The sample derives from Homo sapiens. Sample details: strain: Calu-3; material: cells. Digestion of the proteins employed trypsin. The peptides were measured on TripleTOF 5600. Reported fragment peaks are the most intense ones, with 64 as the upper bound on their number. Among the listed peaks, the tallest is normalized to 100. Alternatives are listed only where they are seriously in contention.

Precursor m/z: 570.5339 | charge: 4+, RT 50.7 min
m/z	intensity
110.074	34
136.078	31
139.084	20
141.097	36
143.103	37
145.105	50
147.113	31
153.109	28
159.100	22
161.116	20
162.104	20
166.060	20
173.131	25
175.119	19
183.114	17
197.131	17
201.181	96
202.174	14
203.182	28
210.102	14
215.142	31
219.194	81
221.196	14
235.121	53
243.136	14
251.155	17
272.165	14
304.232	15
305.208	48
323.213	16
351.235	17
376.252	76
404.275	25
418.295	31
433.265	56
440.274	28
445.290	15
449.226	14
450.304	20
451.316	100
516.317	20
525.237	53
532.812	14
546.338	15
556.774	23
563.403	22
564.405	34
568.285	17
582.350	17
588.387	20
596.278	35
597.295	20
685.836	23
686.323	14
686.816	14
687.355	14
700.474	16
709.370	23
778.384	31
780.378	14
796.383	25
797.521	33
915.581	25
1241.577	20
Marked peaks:
* 451.32 = y(1)
* 556.77 = y(7)(2+)
* 1241.58 = y(8)
* 376.25 = b(1)
* 525.24 = b(2)
* 596.28 = b(3)
* 709.37 = b(4)
* 796.38 = b(5)
* 778.38 = b(5)-H2O
* 568.29 = a(3)
* 305.21 = cleaved tag
Call: [+304.2054]-AC[+45.9877]ALSIEESC[+45.9877]RPGDK[+304.2054], probability 99%
PTMs: an iTRAQ 8-plex tag on the N-terminus, methylthio (MMTS) blocking on C2, methylthio (MMTS) blocking on C10 and an iTRAQ 8-plex tag on K15
Molecular formula: C79[13C]14H159N25[15N]2O30S4
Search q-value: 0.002
From protein: Succinate dehydrogenase [ubiquinone] flavoprotein subunit, mitochondrial (SDHA, P31040)
Species: Homo sapiens